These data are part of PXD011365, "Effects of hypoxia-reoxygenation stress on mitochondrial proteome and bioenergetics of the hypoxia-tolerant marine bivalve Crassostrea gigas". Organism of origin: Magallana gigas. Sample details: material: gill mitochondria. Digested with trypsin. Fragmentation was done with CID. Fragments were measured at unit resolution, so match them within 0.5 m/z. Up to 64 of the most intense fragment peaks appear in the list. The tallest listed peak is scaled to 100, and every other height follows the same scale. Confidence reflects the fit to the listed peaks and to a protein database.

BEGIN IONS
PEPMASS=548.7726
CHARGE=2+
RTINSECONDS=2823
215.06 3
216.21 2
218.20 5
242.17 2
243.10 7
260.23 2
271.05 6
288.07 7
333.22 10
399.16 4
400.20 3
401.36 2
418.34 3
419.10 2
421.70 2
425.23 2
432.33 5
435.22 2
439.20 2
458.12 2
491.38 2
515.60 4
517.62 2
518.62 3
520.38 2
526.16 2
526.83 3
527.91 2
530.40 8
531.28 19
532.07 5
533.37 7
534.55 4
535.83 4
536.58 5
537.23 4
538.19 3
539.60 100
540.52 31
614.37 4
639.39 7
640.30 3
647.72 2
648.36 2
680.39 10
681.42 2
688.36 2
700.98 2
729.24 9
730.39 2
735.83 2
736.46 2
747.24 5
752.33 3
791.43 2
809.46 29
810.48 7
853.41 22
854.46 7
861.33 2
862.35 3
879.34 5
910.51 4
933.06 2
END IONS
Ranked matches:
1) WTEFTVDAK (confident)
Mods: none | Calculated mass: 1095.5237 Da | Matched intensity: 46% | Cleavages seen: 7 of 8 | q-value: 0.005
Peak assignments:
m/z 539.60: parent-18^2+
m/z 809.46: y7
m/z 680.39: y6
m/z 333.22: y3
m/z 810.48: y7 isotope
m/z 533.37: y5
m/z 218.20: y2
m/z 879.34: b7
m/z 432.33: y4
m/z 399.16: b3-18
m/z 910.51: y8
m/z 260.23: a2
m/z 861.33: b7-18
m/z 681.42: y6 isotope
m/z 791.43: y7-18